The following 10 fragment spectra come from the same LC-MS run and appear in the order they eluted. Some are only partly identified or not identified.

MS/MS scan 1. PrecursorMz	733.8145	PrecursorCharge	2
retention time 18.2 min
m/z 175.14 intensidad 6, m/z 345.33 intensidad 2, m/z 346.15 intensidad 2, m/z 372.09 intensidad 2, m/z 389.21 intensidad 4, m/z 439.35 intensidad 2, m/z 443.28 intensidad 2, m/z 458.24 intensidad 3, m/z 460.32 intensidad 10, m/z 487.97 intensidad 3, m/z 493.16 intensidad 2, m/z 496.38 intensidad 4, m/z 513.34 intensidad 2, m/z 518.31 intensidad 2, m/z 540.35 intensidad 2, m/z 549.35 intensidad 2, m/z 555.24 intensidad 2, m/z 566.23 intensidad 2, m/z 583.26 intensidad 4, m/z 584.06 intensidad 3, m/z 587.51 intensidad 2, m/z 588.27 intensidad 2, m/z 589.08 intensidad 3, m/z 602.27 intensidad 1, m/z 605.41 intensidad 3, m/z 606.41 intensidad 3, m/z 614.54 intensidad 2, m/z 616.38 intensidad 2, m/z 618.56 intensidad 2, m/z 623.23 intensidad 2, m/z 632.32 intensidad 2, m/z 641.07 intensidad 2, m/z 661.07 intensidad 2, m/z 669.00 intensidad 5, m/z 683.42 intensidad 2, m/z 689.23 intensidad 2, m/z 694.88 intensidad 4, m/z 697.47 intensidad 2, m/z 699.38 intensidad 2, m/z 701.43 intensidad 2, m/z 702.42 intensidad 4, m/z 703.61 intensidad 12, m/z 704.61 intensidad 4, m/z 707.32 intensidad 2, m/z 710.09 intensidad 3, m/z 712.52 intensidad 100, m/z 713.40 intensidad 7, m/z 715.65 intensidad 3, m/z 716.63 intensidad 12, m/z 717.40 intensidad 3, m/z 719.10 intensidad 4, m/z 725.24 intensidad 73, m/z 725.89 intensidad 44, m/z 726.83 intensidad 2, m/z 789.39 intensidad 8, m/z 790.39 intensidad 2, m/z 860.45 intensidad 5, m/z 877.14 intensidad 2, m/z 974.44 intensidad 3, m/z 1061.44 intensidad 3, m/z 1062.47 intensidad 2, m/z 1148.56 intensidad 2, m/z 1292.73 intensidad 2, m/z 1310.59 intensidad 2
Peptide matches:
1. [Carbamyl]-SGNSSNASSGDRER (prob. 0.90)
Formula: C52H87N23O27
Identified fragments: 725.24 prec-H2O++, 460.32 y3, 789.39 y7-NH3, 175.14 y1, 669.00 y13++, 860.45 y8-NH3, 496.38 y9++, 389.21 b4, 702.42 y6-NH3, 583.26 y11++, 1061.44 y10-NH3, 974.44 y9-NH3, 458.24 b5-H2O, 1292.73 b13, 1148.56 y11-NH3, 439.35 y8++, 1062.47 y10-NH3 iso1, 790.39 y7-NH3 iso1

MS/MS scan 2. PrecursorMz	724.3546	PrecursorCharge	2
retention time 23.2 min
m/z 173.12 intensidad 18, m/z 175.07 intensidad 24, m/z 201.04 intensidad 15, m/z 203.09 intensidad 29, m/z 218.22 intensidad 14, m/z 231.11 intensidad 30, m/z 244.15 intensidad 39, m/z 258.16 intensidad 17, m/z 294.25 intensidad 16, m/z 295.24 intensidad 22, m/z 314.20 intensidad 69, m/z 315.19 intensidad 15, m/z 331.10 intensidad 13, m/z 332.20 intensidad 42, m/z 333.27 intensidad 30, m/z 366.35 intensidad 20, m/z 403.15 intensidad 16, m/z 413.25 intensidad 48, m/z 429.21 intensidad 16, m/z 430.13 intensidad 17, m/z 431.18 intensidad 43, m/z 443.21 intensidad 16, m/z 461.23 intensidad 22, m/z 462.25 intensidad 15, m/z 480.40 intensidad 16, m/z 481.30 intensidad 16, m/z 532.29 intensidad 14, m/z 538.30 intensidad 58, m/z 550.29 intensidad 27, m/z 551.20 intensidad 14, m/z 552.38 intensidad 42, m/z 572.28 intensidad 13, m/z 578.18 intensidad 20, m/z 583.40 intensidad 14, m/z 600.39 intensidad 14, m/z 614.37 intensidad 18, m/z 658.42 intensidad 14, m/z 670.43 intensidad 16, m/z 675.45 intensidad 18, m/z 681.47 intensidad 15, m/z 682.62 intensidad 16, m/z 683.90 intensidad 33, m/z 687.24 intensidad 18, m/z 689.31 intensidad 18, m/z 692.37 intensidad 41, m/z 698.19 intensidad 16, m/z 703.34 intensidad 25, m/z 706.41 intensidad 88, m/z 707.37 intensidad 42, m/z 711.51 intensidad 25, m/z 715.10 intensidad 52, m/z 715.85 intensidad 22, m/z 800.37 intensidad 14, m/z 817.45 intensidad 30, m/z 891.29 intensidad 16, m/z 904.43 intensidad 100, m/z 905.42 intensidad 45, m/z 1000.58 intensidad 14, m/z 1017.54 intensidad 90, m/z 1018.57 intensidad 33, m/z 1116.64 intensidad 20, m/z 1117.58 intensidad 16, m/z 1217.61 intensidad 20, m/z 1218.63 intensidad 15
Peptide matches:
1. TETVISNNQQN[Deamidated]AK (prob. 0.99)
Formula: C58H98N18O25
Identified fragments: 904.43 y8, 1017.54 y9, 314.20 b3-H2O, 715.10 prec-H2O++, 413.25 b4-H2O, 905.42 y8 iso1, 431.18 b4, 332.20 b3, 1018.57 y9 iso1, 817.45 y7, 231.11 b2, 203.09 a2, 703.34 y6, 461.23 y4, 1217.61 y11, 1116.64 y10, 1117.58 y10 iso1, 443.21 y4-H2O, 403.15 a4, 1218.63 y11 iso1, 800.37 y7-NH3, 218.22 y2, 572.28 y5-NH3

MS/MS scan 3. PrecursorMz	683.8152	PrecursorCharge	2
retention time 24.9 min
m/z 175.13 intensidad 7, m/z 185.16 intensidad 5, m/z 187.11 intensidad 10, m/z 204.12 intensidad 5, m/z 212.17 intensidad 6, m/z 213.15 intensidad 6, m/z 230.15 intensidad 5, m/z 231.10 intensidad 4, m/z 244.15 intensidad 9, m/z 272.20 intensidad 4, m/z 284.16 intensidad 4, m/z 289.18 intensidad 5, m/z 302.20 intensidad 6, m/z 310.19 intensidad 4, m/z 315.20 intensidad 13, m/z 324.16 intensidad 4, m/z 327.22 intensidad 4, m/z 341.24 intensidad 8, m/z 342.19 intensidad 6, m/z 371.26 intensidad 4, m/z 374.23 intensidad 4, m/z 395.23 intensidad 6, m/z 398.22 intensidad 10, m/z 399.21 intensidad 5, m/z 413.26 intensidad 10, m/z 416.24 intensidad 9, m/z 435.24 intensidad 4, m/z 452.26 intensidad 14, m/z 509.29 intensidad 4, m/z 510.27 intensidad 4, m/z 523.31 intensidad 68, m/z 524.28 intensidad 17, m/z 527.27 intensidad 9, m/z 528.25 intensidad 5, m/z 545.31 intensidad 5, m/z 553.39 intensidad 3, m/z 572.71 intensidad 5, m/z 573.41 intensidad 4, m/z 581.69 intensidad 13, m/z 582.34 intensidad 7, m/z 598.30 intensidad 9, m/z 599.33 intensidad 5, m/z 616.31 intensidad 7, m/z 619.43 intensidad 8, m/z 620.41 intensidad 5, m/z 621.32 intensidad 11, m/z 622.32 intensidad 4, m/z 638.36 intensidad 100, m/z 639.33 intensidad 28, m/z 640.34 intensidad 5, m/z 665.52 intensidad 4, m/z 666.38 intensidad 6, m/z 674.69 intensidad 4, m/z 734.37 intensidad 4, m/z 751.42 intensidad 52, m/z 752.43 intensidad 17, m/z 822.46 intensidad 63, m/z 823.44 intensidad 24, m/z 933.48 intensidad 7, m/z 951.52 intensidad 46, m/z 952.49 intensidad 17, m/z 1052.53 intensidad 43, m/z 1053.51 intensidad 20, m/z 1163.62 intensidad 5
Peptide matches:
1. ADQTEAIN[Deamidated]AYNR (prob. 0.95)
Formula: C56H87N17O23
Identified fragments: 638.36 y5, 523.31 y4, 822.46 y7, 751.42 y6, 951.52 y8, 1052.53 y9, 639.33 y5 iso1, 823.44 y7 iso1, 1053.51 y9 iso1, 952.49 y8 iso1, 752.43 y6 iso1, 524.28 y4 iso1, 452.26 y3, 315.20 b3, 621.32 y5-NH3, 187.11 b2, 398.22 b4-H2O, 598.30 b6-H2O, 527.27 b5-H2O, 416.24 b4, 616.31 b6, 175.13 y1, 933.48 y8-H2O, 545.31 b5, 1163.62 y10-NH3, 289.18 y2, 435.24 y3-NH3, 272.20 y2-NH3, 622.32 y5-NH3 iso1, 734.37 y6-NH3

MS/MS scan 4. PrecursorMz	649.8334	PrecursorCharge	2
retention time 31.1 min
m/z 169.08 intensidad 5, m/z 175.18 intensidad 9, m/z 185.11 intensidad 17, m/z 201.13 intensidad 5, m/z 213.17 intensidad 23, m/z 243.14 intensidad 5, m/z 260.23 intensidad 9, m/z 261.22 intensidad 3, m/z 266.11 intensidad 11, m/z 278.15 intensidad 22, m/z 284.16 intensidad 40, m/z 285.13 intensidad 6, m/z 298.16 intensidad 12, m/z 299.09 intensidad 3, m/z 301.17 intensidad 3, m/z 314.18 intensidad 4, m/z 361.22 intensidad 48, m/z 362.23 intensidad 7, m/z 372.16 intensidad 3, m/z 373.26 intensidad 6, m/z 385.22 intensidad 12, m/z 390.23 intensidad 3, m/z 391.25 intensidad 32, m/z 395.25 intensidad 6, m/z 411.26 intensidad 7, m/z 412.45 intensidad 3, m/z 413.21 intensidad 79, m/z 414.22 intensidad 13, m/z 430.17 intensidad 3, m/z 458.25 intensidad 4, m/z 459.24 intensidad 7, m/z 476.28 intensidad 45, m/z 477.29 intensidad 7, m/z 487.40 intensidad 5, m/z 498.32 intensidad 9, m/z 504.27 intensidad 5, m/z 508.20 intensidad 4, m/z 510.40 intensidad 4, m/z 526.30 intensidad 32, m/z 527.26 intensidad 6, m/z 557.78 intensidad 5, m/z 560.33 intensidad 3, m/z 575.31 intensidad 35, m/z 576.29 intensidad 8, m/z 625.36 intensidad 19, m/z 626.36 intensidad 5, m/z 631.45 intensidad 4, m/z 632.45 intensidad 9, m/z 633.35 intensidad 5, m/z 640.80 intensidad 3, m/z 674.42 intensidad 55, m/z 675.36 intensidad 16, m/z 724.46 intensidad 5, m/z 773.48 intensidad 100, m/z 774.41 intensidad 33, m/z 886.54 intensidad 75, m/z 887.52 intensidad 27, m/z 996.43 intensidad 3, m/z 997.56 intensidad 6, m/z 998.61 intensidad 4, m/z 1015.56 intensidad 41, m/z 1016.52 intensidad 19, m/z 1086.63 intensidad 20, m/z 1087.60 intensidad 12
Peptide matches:
1. DPAEIVVVN[Deamidated]GER (prob. 0.98)
Formula: C55H91N15O21
Identified fragments: 773.48 y7, 413.21 b4, 886.54 y8, 674.42 y6, 361.22 y3, 476.28 y4, 1015.56 y9, 284.16 b3, 575.31 y5, 774.41 y7 iso1, 526.30 b5, 887.52 y8 iso1, 213.17 b2, 1086.63 y10, 1016.52 y9 iso1, 625.36 b6, 185.11 a2, 675.36 y6 iso1, 414.22 b4 iso1, 385.22 a4, 1087.60 y10 iso1, 266.11 b3-H2O, 498.32 a5, 175.18 y1, 576.29 y5 iso1, 477.29 y4 iso1, 459.24 y4-NH3, 362.23 y3 iso1, 997.56 y9-H2O, 395.25 b4-H2O, 527.26 b5 iso1, 724.46 b7, 626.36 b6 iso1, 458.25 y4-H2O

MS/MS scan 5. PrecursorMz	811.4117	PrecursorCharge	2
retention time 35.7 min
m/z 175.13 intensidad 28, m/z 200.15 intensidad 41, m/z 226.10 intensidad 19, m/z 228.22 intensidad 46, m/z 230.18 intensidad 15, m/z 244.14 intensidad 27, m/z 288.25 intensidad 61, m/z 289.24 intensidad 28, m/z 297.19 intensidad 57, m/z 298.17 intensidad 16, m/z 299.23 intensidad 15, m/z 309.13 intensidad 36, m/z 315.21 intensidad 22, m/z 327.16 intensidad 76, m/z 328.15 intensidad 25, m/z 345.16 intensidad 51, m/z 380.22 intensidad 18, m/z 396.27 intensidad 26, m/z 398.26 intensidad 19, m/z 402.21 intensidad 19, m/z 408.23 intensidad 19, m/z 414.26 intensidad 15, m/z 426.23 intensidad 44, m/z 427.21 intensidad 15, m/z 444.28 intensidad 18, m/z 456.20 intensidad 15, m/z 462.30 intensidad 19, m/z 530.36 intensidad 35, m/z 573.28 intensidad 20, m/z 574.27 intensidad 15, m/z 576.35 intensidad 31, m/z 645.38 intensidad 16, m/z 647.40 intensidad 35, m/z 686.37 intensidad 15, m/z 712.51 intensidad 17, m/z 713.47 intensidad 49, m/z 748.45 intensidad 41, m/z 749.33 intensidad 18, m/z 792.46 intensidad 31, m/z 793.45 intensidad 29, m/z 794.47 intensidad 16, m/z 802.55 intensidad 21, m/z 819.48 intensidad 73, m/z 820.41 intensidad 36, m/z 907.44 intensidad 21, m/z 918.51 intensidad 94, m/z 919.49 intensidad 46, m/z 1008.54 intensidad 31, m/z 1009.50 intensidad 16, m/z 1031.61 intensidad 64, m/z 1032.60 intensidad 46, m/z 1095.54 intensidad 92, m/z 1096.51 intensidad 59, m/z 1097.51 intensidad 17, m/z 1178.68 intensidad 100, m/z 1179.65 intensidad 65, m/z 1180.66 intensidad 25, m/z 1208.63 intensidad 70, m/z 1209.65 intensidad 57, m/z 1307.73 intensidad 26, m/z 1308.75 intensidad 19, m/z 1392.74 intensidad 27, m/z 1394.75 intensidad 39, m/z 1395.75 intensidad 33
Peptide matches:
1. NLSVLSTDFDQVQR (prob. 0.99)
Formula: C69H112N20O25
Identified fragments: 1095.54 y9, 1208.63 y10, 1096.51 y9 iso1, 297.19 b3-H2O, 1209.65 y10 iso1, 228.22 b2, 200.15 a2, 1394.75 y12, 530.36 y4, 1395.75 y12 iso1, 1008.54 y8, 792.46 y6, 175.13 y1, 1307.73 y11, 396.27 b4-H2O, 315.21 b3, 907.44 y7, 802.55 prec-H2O++, 402.21 y3, 1308.75 y11 iso1, 1009.50 y8 iso1, 645.38 y5, 414.26 b4

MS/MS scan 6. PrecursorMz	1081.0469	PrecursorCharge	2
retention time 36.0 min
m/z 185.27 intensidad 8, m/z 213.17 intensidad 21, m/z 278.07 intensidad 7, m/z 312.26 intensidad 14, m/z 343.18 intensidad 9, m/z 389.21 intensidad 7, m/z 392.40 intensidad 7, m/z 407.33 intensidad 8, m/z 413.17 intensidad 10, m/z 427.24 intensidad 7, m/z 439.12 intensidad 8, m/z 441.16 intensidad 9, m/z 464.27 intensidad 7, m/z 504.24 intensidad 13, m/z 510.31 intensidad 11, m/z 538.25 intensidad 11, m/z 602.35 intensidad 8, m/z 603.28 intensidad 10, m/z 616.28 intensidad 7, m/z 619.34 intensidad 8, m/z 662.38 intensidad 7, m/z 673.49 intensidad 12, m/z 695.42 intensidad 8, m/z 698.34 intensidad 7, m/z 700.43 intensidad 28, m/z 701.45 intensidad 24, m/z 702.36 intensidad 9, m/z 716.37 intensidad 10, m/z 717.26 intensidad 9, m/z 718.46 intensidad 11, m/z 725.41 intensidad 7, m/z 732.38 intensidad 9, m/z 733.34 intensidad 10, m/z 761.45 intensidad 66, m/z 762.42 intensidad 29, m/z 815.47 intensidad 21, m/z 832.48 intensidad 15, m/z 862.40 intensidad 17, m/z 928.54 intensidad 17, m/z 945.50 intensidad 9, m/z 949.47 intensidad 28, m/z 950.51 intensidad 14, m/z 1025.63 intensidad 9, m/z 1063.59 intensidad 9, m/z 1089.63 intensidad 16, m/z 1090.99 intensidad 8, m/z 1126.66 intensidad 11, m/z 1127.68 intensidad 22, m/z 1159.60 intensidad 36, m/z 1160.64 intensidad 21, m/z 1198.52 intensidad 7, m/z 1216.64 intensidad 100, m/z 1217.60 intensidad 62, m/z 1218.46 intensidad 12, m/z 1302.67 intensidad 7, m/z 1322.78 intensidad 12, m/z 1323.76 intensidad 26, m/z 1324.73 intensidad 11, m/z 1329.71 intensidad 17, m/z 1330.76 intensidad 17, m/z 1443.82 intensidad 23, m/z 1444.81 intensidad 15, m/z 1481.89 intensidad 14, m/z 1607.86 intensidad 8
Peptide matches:
1. VLVENYNIGPISTPEADMAK (prob. 0.99)
Formula: C95H153N23O32S
Termini: one end was not made by the enzyme
Identified fragments: 1216.64 y12, 761.45 y7, 1217.60 y12 iso1, 1159.60 y11, 762.42 y7 iso1, 700.43 b6-H2O, 949.47 y9, 1443.82 y14, 815.47 b7-NH3, 213.17 b2, 1160.64 y11 iso1, 1329.71 y13, 928.54 b8-NH3, 1330.76 y13 iso1, 862.40 y8, 832.48 b7, 1444.81 y14 iso1, 950.51 y9 iso1, 312.26 b3, 538.25 b5-NH3, 718.46 b6, 945.50 b8, 441.16 b4, 185.27 a2, 1198.52 y12-H2O, 464.27 y4

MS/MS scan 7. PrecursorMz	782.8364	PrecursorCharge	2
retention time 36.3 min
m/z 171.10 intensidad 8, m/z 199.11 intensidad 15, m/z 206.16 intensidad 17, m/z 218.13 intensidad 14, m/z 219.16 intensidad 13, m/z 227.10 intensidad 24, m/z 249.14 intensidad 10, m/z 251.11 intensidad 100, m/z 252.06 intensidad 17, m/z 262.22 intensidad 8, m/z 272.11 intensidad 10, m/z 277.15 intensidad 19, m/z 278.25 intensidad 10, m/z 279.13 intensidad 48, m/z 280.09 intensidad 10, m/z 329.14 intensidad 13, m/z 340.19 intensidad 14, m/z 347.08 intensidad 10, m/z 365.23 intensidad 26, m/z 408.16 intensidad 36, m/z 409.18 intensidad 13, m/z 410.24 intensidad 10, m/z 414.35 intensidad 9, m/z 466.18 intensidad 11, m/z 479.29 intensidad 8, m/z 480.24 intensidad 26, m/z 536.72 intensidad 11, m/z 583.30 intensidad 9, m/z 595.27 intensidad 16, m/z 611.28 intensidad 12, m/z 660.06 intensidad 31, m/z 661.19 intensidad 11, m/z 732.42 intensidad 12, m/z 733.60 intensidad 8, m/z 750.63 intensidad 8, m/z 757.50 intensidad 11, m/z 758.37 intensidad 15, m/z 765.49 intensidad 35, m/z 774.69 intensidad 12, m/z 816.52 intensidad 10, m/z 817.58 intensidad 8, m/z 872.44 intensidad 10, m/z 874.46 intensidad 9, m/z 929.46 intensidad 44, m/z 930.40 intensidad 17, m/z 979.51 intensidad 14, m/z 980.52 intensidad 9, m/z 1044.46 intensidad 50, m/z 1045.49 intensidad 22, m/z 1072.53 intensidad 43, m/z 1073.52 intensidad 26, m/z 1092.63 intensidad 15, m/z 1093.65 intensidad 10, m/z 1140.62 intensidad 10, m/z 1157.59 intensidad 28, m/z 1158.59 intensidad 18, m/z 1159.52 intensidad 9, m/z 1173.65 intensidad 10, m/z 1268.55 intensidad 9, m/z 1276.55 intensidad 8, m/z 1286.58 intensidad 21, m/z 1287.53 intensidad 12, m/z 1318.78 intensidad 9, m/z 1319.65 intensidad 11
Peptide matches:
1. MFELDGNYDN[Deamidated]FAK (prob. 0.95)
Formula: C70H97N15O24S
Identified fragments: 251.11 a2, 1044.46 y9, 279.13 b2, 929.46 y8, 408.16 b3, 1157.59 y10, 480.24 y4, 365.23 y3, 1045.49 y9 iso1, 1286.58 y11, 1158.59 y10 iso1, 930.40 y8 iso1, 595.27 y5, 758.37 y6, 218.13 y2, 409.18 b3 iso1, 1287.53 y11 iso1, 872.44 y7, 1268.55 y11-H2O

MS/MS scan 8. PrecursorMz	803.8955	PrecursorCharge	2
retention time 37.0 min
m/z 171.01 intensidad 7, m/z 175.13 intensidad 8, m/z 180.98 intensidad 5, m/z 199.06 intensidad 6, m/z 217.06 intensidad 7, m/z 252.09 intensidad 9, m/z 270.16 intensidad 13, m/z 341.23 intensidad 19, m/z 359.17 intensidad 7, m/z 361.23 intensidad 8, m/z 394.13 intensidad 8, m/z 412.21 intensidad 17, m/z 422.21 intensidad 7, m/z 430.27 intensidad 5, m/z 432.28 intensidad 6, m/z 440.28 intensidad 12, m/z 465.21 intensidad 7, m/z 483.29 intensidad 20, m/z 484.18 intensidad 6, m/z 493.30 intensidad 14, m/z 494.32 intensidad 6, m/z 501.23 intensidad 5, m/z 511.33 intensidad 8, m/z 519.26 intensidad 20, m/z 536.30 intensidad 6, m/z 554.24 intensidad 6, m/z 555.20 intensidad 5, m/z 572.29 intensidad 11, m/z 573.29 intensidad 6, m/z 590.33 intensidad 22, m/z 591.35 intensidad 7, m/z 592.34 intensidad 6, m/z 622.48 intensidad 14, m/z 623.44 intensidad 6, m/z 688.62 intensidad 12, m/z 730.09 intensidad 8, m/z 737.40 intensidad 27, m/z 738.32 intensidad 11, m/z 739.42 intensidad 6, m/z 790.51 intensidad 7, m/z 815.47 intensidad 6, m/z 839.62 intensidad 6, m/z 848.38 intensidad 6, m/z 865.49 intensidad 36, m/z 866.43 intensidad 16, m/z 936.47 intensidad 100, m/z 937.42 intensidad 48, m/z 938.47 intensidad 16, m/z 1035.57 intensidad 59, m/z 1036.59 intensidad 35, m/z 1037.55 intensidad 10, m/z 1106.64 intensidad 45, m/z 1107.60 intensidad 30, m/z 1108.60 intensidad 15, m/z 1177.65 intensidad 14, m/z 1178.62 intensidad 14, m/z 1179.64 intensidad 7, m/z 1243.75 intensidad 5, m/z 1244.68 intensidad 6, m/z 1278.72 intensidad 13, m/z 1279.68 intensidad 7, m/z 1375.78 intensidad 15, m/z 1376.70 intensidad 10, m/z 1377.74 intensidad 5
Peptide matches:
1. [Carbamyl]-STPTAAVAQFASAGER (prob. 0.75)
Identified fragments: 936.47 y9, 1035.57 y10, 937.42 y9 iso1, 1106.64 y11, 865.49 y8, 1036.59 y10 iso1, 1107.60 y11 iso1, 737.40 y7, 590.33 y6, 519.26 y5, 483.29 b5-H2O, 412.21 b4-H2O, 866.43 y8 iso1, 1375.78 y14, 1177.65 y12, 1278.72 y13, 688.62 y14++, 738.32 y7 iso1, 572.29 b6, 1376.70 y14 iso1, 175.13 y1, 730.09 y15-H2O++, 361.23 y3, 1279.68 y13 iso1, 591.35 y6 iso1, 848.38 y8-NH3, 432.28 y4, 484.18 b5-H2O iso1, 554.24 b6-H2O, 501.23 b5, 430.27 b4

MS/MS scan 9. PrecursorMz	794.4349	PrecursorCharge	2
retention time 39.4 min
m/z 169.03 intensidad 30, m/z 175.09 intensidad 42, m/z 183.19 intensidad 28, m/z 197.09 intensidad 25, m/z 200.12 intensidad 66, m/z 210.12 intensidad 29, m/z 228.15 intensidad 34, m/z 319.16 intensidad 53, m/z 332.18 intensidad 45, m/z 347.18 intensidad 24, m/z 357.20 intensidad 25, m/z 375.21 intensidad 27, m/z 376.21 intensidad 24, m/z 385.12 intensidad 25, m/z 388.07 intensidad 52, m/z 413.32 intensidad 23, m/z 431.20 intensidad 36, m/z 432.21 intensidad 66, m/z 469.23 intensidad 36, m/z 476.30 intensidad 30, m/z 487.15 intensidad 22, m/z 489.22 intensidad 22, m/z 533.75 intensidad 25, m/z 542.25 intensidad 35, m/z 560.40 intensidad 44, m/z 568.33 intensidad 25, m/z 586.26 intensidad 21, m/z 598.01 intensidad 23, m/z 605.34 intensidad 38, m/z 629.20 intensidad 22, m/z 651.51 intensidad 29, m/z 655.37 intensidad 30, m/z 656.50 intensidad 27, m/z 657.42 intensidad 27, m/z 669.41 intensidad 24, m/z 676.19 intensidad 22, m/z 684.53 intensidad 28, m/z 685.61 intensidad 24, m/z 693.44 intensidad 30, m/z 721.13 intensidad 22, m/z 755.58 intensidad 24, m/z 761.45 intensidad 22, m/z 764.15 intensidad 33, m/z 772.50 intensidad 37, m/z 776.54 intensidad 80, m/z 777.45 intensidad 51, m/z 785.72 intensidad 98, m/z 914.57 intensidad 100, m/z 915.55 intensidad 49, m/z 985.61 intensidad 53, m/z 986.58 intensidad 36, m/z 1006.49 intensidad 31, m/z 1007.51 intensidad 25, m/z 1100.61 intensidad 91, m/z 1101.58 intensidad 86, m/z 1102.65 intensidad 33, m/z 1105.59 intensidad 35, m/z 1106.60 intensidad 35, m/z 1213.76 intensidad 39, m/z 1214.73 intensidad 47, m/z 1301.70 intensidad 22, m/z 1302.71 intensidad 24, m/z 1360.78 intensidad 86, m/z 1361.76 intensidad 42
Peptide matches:
1. QVFLDAPLVEESLK (prob. 0.99)
Formula: C73H118N16O23
Identified fragments: 914.57 y8, 785.72 prec-H2O++, 1100.61 y10, 1360.78 y12, 200.12 a2, 985.61 y9, 915.55 y8 iso1, 1361.76 y12 iso1, 1213.76 y11, 605.34 y5, 986.58 y9 iso1, 228.15 b2, 476.30 y4, 210.12 b2-H2O, 375.21 b3, 357.20 b3-H2O, 347.18 y3 or a3, 586.26 b5-NH3

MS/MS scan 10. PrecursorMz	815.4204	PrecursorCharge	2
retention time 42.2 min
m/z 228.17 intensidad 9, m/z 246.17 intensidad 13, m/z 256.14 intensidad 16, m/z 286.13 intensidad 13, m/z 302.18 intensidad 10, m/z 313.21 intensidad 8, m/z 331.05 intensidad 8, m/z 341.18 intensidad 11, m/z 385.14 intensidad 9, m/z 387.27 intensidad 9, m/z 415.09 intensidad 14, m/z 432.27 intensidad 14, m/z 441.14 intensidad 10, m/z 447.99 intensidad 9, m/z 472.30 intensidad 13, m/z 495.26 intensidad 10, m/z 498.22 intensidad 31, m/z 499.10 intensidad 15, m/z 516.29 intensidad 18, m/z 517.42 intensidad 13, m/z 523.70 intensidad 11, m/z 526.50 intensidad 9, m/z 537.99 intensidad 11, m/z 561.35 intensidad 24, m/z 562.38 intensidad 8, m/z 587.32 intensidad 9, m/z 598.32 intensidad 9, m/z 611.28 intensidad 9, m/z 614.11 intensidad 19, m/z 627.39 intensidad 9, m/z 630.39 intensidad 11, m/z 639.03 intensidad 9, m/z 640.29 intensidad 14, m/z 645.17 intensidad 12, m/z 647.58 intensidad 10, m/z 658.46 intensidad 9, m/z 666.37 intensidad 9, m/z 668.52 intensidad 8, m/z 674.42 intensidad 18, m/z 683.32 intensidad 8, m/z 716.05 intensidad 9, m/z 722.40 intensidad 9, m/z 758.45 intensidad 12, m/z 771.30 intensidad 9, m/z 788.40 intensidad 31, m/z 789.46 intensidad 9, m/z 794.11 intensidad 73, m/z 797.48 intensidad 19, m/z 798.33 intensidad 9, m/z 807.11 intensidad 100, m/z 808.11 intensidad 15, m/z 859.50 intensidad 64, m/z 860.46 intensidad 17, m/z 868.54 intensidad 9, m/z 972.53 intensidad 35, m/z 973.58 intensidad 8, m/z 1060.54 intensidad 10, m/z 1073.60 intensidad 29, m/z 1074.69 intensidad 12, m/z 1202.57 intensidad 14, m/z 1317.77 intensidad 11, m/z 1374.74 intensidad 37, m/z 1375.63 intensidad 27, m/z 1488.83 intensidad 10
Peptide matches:
1. [Carbamyl]-VIGDETLANLEADVK (prob. 0.60)
Identified fragments: 859.50 y8, 1374.74 y13, 972.53 y9, 788.40 y7, 1073.60 y10, 1375.63 y13 iso1, 561.35 y5, 674.42 y6, 860.46 y8 iso1, 256.14 b2, 640.29 b6-H2O, 432.27 y4, 1202.57 y11, 246.17 y2, 1074.69 y10 iso1, 1317.77 y12, 630.39 a6, 789.46 y7 iso1, 228.17 a2 or y2-H2O, 658.46 b6, 313.21 b3, 973.58 y9 iso1, 562.38 y5 iso1

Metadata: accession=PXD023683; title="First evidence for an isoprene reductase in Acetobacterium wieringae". Recorded for this sample: organism: enrichment culture (Acetobacterium wieringae and Comamonas sp.); material: cells; medium: H2/bicarbonate minimal medium; treatment: no isoprene; time: 10 days. The enzyme used for digestion was trypsin. Tandem mass spectra were obtained on Orbitrap Fusion Lumos by means of HCD fragmentation. Fragment tolerance: 0.5 m/z.